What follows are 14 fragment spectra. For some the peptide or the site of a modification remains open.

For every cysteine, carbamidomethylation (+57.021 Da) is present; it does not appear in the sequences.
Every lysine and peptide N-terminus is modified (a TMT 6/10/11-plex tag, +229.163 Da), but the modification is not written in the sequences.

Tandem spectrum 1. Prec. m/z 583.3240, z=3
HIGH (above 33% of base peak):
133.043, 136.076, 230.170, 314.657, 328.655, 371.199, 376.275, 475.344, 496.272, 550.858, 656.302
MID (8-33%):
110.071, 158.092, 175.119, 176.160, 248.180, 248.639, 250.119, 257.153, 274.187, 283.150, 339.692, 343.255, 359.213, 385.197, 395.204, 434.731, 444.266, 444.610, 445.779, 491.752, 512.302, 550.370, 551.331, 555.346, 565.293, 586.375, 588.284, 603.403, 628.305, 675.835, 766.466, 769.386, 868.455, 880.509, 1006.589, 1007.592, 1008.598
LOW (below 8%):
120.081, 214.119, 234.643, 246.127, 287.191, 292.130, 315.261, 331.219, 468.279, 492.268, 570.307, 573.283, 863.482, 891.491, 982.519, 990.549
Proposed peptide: EHCIVNYQVK - 0.99
Modified residues: only the fixed ones | Chemical formula: C72[13C]8H128N18[15N]2O21S | Share of listed intensity explained: 57% | Cleavages seen: 9 of 9 | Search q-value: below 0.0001 | Precursor neutral mass: 1746.950 Da | Residues whose order the peaks leave open: none
Ion assignments: H immonium = 110.071 | C(cam) immonium = 133.043 | Y immonium = 136.076 | internal VN = 214.119 | intact tag = 230.170 | b2++ = 248.639 | internal YQ = 292.130 | b3++ = 328.655 | a1+ = 331.219 | b1+ = 359.213 | y1+ = 376.275 | b4++ = 385.197 | b5++ = 434.731 | a2+ = 468.279 | y2+ = 475.344 | b6++ = 491.752 | b2+ = 496.272 | b7++ = 573.283 | y3-NH3+ = 586.375 | y3+ = 603.403 | a3+ = 628.305 | b3+ = 656.302 | y4+ = 766.466 | b4+ = 769.386 | y5-NH3+ = 863.482 | b5+ = 868.455 | y5+ = 880.509

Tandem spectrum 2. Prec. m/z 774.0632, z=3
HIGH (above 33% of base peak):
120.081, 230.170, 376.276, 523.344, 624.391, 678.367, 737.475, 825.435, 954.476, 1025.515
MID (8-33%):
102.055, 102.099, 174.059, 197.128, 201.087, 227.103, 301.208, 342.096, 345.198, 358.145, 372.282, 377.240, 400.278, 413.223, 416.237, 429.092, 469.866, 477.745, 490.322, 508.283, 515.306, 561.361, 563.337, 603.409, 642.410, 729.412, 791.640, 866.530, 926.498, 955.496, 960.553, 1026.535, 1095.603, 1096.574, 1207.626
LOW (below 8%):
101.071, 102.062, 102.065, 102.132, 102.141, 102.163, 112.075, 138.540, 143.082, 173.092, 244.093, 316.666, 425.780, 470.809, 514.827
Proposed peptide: AVYDFEAAEDNELTFK - 0.99
Modified residues: only the fixed ones | Chemical formula: C100[13C]8H160N20[15N]2O34 | Share of listed intensity explained: 64% | Cleavages seen: 11 of 15 | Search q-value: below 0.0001 | Precursor neutral mass: 2319.168 Da | Residues whose order the peaks leave open: A8-E12
Ion assignments: E immonium = 102.055 | F immonium = 120.081 | internal AA = 143.082 | internal EA-CO = 173.092 | internal EA = 201.087 | intact tag = 230.170 | internal NE = 244.093 | b1+ = 301.208 | a2+ = 372.282 | y1+ = 376.276 | b2+ = 400.278 | y2+ = 523.344 | b3+ = 563.337 | y3+ = 624.391 | b4+ = 678.367 | y4+ = 737.475 | b5+ = 825.435 | b6+ = 954.476 | b7+ = 1025.515

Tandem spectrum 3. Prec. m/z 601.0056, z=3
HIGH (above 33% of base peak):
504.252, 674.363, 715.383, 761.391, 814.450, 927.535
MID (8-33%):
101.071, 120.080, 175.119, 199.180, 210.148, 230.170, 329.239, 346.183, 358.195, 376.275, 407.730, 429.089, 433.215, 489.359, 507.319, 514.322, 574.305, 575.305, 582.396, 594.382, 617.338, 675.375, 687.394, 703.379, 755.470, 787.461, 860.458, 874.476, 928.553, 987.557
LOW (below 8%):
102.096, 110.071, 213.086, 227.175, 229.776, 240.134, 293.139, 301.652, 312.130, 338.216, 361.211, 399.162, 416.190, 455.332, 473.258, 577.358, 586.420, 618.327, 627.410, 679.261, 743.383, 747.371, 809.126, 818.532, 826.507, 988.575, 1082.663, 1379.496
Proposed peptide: ENEIVLLSGLASGNR - 0.99
Modified residues: only the fixed ones | Chemical formula: C74[13C]4H134N21[15N]O26 | Share of listed intensity explained: 56% | Cleavages seen: 11 of 14 | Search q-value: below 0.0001 | Precursor neutral mass: 1799.995 Da | Residues whose order the peaks leave open: E1-N2, E3-I4, G13-N14
Ion assignments: y1+ = 175.119 | internal LL-CO = 199.180 | internal LL = 227.175 | intact tag = 230.170 | y3+ = 346.183 | y4-NH3+ = 416.190 | y4+ = 433.215 | b2+ = 473.258 | y5+ = 504.252 | a3+ = 574.305 | y6+ = 617.338 | y7+ = 674.363 | b4+ = 715.383 | y8-H2O+ = 743.383 | y8+ = 761.391 | b5+ = 814.450 | y9+ = 874.476 | b6+ = 927.535 | y10+ = 987.557

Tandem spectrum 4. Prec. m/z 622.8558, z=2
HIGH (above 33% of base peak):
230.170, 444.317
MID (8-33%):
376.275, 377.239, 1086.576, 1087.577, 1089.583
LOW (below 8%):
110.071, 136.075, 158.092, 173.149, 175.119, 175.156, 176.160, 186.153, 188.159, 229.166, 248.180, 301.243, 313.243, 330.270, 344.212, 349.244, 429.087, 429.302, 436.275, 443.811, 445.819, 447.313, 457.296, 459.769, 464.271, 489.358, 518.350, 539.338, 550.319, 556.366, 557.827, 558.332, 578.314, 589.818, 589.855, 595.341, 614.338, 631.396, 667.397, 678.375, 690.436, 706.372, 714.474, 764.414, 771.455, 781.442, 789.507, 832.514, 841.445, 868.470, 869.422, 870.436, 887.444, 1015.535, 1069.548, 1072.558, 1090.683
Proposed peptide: NYAGAYK - 0.85; else other - 0.15
Modified residues: only the fixed ones | Chemical formula: C52[13C]8H91N11[15N]2O15 | Share of listed intensity explained: 28% | Cleavages seen: 4 of 6 | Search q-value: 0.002 | Precursor neutral mass: 1243.697 Da | Residues whose order the peaks leave open: Y2-A3, G4-A5
Ion assignments: Y immonium = 136.075 | intact tag = 230.170 | b1+ = 344.212 | y1+ = 376.275 | y2+ = 539.338 | a3+ = 550.319 | b3+ = 578.314 | precursor-NH3++ = 614.338 | y4+ = 667.397 | a5+ = 678.375 | b5+ = 706.372

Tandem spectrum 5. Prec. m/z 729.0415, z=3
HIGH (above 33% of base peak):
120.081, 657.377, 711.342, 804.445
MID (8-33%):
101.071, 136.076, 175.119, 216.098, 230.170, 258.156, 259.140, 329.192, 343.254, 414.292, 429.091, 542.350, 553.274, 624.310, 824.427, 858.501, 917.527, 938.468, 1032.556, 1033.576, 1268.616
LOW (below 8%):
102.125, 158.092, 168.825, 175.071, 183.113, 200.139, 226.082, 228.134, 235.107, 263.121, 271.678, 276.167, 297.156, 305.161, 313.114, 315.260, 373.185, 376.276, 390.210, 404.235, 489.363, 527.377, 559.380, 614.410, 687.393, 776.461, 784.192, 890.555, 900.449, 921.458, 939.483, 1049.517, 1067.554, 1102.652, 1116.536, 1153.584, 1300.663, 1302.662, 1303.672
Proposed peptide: LAQDFLDSQNLSAYNTR - 0.99
Modified residues: only the fixed ones | Chemical formula: C92[13C]4H150N25[15N]O32 | Share of listed intensity explained: 73% | Cleavages seen: 15 of 16 | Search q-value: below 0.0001 | Precursor neutral mass: 2184.103 Da | Residues whose order the peaks leave open: S8-Q9
Ion assignments: Q immonium = 101.071 | F immonium = 120.081 | Y immonium = 136.076 | y1-NH3+ = 158.092 | y1+ = 175.119 | internal NL-CO = 200.139 | internal SQ = 216.098 | internal NL = 228.134 | intact tag = 230.170 | internal AY = 235.107 | y2-H2O+ = 258.156 | y2-NH3+ = 259.140 | y2+ = 276.167 | a1+ = 315.260 | b1+ = 343.254 | y3-NH3+ = 373.185 | y3+ = 390.210 | b2+ = 414.292 | b3+ = 542.350 | y4+ = 553.274 | y5+ = 624.310 | b4+ = 657.377 | y6+ = 711.342 | b5+ = 804.445 | y7+ = 824.427 | b6+ = 917.527 | y8+ = 938.468 | b7+ = 1032.556

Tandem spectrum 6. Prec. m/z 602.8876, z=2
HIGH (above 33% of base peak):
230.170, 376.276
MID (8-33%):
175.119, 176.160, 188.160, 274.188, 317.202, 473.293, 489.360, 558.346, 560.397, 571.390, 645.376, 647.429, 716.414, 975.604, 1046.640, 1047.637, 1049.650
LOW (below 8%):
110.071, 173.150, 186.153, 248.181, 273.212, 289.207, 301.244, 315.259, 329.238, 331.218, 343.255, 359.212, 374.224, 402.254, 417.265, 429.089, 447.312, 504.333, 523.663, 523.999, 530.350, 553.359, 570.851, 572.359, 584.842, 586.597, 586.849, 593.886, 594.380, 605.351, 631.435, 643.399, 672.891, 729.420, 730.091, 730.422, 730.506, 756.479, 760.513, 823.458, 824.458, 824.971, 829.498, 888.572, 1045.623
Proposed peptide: SGAISAIK - 0.99
Modified residues: only the fixed ones | Chemical formula: C48[13C]8H99N11[15N]2O15 | Share of listed intensity explained: 46% | Cleavages seen: 7 of 7 | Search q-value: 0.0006 | Precursor neutral mass: 1203.761 Da | Residues whose order the peaks leave open: none
Ion assignments: intact tag = 230.170 | a1+ = 289.207 | b1+ = 317.202 | b2+ = 374.224 | y1+ = 376.276 | a3+ = 417.265 | y2+ = 489.360 | a4+ = 530.350 | b4+ = 558.346 | y3+ = 560.397 | precursor-H2O++ = 593.886 | precursor-NH3++ = 594.380 | b5+ = 645.376 | y4+ = 647.429 | b6+ = 716.414 | y5+ = 760.513 | b7+ = 829.498 | y7+ = 888.572

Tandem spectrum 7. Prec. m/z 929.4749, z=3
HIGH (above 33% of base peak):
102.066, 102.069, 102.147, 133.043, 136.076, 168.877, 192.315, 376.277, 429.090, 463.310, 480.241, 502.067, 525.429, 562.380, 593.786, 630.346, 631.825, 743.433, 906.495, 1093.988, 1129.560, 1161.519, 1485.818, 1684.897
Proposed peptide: QSANLYCTLEVDSFGYFVSK - 0.90
Modified residues: only the fixed ones | Chemical formula: C121[13C]8H194N26[15N]2O38S | Share of listed intensity explained: 43% | Cleavages seen: 6 of 19 | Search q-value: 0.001 | Precursor neutral mass: 2785.403 Da | Residues whose order the peaks leave open: Q1-N4, C7-F17
Ion assignments: C(cam) immonium = 133.043 | Y immonium = 136.076 | y1+ = 376.277 | y2+ = 463.310 | y3+ = 562.380 | b4+ = 630.346 | b5+ = 743.433 | b6+ = 906.495

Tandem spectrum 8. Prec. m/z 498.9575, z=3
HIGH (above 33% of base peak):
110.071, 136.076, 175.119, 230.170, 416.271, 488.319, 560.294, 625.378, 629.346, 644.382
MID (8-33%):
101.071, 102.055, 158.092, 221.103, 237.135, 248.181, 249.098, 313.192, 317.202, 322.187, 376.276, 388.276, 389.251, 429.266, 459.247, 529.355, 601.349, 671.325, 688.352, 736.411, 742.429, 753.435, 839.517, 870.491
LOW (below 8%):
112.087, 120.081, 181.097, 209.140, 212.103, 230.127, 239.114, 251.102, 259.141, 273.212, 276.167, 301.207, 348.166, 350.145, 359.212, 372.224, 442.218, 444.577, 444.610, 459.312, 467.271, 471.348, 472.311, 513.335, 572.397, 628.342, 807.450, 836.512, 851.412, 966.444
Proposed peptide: AQAEIQHVLTR - 0.99
Modified residues: only the fixed ones | Chemical formula: C62[13C]4H112N19[15N]O19 | Share of listed intensity explained: 47% | Cleavages seen: 9 of 10 | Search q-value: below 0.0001 | Precursor neutral mass: 1493.851 Da | Residues whose order the peaks leave open: A3-E4
Ion assignments: Q immonium = 101.071 | E immonium = 102.055 | H immonium = 110.071 | R-NH3 immonium = 112.087 | y1-NH3+ = 158.092 | y1+ = 175.119 | intact tag = 230.170 | y2-NH3+ = 259.141 | a1+ = 273.212 | y2+ = 276.167 | b1+ = 301.207 | y5++ = 313.192 | y3-NH3+ = 372.224 | y3+ = 389.251 | b2+ = 429.266 | a3+ = 472.311 | y4+ = 488.319 | b9-H2O++ = 601.349 | y5+ = 625.378 | b4+ = 629.346 | y6-NH3+ = 736.411 | b5+ = 742.429 | y6+ = 753.435 | b6+ = 870.491

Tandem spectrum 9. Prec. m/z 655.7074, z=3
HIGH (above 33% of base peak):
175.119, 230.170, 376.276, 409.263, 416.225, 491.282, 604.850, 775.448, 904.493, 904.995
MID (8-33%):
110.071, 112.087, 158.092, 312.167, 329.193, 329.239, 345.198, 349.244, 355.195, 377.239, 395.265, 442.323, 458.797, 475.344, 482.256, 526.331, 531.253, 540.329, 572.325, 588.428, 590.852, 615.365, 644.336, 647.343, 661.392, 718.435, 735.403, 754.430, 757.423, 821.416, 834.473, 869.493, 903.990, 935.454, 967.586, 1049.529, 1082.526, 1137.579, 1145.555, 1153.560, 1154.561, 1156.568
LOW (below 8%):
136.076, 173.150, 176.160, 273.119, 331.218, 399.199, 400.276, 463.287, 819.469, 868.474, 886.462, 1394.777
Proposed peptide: TKEVYELLDSPGR - 0.99
Modified residues: only the fixed ones | Chemical formula: C82[13C]8H147N19[15N]2O27 | Share of listed intensity explained: 48% | Cleavages seen: 10 of 12 | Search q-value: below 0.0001 | Precursor neutral mass: 1964.100 Da | Residues whose order the peaks leave open: K2-E3, P11-G12
Ion assignments: R-NH3 immonium = 112.087 | Y immonium = 136.076 | y1-NH3+ = 158.092 | y1+ = 175.119 | intact tag = 230.170 | y3-NH3+ = 312.167 | y3+ = 329.193 | b1+ = 331.218 | y4-NH3+ = 399.199 | b3++ = 409.263 | y4+ = 416.225 | b4++ = 458.797 | y5+ = 531.253 | b5++ = 540.329 | b6++ = 604.850 | y6+ = 644.336 | b7++ = 661.392 | y7+ = 757.423 | b9++ = 775.448 | y8+ = 886.462 | y9+ = 1049.529

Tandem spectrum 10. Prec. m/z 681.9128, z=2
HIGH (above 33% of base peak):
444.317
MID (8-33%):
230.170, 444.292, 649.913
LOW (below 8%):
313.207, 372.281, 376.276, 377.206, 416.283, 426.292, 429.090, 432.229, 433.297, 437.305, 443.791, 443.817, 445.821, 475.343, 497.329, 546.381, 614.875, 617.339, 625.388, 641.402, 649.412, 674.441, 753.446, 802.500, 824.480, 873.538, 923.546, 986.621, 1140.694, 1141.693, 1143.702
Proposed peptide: M(+15.99)LAQQAVK - 0.90
Modified residues: oxidation on M1 | Chemical formula: C54[13C]8H109N13[15N]2O16S | Share of listed intensity explained: 31% | Cleavages seen: 7 of 7 | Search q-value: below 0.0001 | Precursor neutral mass: 1361.811 Da | Residues whose order the peaks leave open: none
Ion assignments: intact tag = 230.170 | y1+ = 376.276 | b1+ = 377.206 | b2-CH4SO+ = 426.292 | y2+ = 475.343 | b3-CH4SO+ = 497.329 | y3+ = 546.381 | b4-CH4SO+ = 625.388 | precursor-CH4SO++ = 649.913 | y4+ = 674.441 | b5-CH4SO+ = 753.446 | y5+ = 802.500 | b6-CH4SO+ = 824.480 | y6+ = 873.538 | b7-CH4SO+ = 923.546 | y7+ = 986.621

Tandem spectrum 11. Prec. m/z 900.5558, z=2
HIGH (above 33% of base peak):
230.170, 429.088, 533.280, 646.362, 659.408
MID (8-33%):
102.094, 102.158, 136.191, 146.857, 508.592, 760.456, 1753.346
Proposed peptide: TSDLIVLGLPWK - 0.90
Modified residues: only the fixed ones | Chemical formula: C80[13C]8H144N16[15N]2O21 | Share of listed intensity explained: 49% | Cleavages seen: 3 of 11 | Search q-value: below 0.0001 | Precursor neutral mass: 1799.097 Da | Residues whose order the peaks leave open: T1-D3, I5-L9, P10-K12
Ion assignments: intact tag = 230.170 | b3+ = 533.280 | b4+ = 646.362 | y3+ = 659.408

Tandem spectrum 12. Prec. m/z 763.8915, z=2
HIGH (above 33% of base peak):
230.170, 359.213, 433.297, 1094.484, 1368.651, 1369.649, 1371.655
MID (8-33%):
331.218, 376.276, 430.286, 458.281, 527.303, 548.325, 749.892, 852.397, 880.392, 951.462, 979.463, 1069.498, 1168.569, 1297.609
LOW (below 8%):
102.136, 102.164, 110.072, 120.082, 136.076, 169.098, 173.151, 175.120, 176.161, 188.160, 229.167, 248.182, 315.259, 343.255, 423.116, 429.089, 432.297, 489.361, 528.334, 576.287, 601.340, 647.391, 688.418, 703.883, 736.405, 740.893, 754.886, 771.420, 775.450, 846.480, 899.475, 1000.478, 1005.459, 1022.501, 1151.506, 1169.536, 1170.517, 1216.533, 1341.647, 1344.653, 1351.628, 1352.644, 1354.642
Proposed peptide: EVGGYDEDGK - 0.50; else EGVGYDEDGK - 0.25; else other - 0.25
The peaks leave doubt about the order of one residue pair.
Precursor neutral mass: 1525.768 Da
Ion assignments for the leading candidate: Y immonium = 136.076 | intact tag = 230.170 | a1+ = 331.218 | b1+ = 359.213 | y1+ = 376.276 | a2+ = 430.286 | y2+ = 433.297 | b2+ = 458.281 | y3+ = 548.325 | precursor-H2O++ = 754.886 | a7+ = 951.462 | b7+ = 979.463 | y8+ = 1069.498 | b8+ = 1094.484 | b9+ = 1151.506 | y9+ = 1168.569

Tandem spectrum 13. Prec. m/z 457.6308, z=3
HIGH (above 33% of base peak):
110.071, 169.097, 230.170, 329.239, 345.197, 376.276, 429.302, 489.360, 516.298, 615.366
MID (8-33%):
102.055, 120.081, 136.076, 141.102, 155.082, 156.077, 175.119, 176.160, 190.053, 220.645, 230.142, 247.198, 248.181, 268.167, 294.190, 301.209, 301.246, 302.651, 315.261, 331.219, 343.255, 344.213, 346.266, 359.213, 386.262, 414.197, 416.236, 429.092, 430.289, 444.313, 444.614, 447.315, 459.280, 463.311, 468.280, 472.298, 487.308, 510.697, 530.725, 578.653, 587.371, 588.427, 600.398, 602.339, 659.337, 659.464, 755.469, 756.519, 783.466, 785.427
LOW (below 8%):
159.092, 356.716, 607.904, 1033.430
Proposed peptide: TQGVPAVLK - 0.99
Modified residues: only the fixed ones | Chemical formula: C57[13C]8H113N13[15N]2O16 | Share of listed intensity explained: 40% | Cleavages seen: 8 of 8 | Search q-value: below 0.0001 | Precursor neutral mass: 1369.871 Da | Residues whose order the peaks leave open: none
Ion assignments: intact tag = 230.170 | internal VPA = 268.167 | b1+ = 331.219 | y1+ = 376.276 | b2+ = 459.280 | y2+ = 489.360 | b3+ = 516.298 | a4+ = 587.371 | y3+ = 588.427 | b4+ = 615.366 | y4+ = 659.464 | y5+ = 756.519 | b6+ = 783.466

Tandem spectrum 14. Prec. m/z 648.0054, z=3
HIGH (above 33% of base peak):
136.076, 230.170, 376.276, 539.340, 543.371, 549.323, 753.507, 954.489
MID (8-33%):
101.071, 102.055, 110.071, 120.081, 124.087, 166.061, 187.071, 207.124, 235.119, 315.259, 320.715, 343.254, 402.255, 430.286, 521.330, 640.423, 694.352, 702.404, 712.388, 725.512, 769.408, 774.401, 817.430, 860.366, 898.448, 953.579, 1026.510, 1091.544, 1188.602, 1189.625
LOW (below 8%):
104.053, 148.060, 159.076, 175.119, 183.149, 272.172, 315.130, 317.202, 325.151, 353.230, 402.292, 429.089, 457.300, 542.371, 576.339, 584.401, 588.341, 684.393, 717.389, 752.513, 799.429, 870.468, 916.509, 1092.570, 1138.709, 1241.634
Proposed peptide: ATFYGEQVDYYK - 0.99
Modified residues: only the fixed ones | Chemical formula: C86[13C]8H134N16[15N]2O26 | Share of listed intensity explained: 42% | Cleavages seen: 10 of 11 | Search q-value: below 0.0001 | Precursor neutral mass: 1940.994 Da | Residues whose order the peaks leave open: A1-T2
Ion assignments: Q immonium = 101.071 | E immonium = 102.055 | F immonium = 120.081 | Y immonium = 136.076 | intact tag = 230.170 | internal GEQ = 315.130 | y1+ = 376.276 | b2+ = 402.255 | a3+ = 521.330 | y2+ = 539.340 | b3+ = 549.323 | y3-H2O+ = 684.393 | y3+ = 702.404 | b4+ = 712.388 | b5+ = 769.408 | y4+ = 817.430 | b6+ = 898.448 | b7+ = 1026.510

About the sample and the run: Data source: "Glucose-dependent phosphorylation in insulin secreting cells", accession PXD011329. The origin of the sample is Rattus norvegicus. The digesting enzyme was trypsin. Mass spectrometer used: LTQ Orbitrap Elite.